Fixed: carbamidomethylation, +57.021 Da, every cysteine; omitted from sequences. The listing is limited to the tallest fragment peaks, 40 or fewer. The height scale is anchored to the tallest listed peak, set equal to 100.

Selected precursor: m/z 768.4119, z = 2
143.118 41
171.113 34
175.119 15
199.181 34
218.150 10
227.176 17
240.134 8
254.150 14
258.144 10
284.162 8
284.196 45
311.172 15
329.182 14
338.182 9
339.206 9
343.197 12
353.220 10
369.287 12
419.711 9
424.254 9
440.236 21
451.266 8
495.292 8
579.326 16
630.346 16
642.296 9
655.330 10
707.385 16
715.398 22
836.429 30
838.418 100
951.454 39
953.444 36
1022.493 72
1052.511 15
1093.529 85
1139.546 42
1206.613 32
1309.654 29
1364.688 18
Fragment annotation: 838.418 = y7; 284.196 = b3; 1139.546 = y10; 953.444 = y8; 199.181 = a2; 1309.654 = y12; 440.236 = y3; 227.176 = b2; 1052.511 = y9; 175.119 = y1; 258.144 = internal GLS; 655.330 = y12 2+; 642.296 = y5; 419.711 = y7 2+; 284.162 = internal PVS; 240.134 = internal GLS-H2O
Top candidate: IIGLSVDPVSDHQR (99%)
Modified residues: none; Calculated monoisotopic mass: 1534.8104 Da; Matched intensity: 42%; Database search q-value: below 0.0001; Residues the ladder does not order: P8-V9, S10-D11, H12-Q13
Another precursor seems to contribute: AVGTLAADEQGALYR/2 at m/z 767.90, with 171.113 = b2; 329.182 = b4; 338.182 = y2; 451.266 = y3; 579.326 = y5; 707.385 = y6; 836.429 = y7; 951.454 = y8; 1022.493 = y9; 1093.529 = y10; 1206.613 = y11; 1364.688 = y13

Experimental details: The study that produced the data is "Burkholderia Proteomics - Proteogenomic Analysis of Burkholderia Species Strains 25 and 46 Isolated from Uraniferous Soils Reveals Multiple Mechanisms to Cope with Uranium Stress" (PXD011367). Sample species: Burkholderia sp. H5.7(2011). Recorded for this sample: strain: SRS-46; genome: SAMN08567954; material: cells; treatment: uranyl nitrate; dose: 1000 µM uranium; time: 1 day; medium: 4 M medium with 0.04% yeast extract. Proteolysis was carried out with trypsin. Measured on Q Exactive.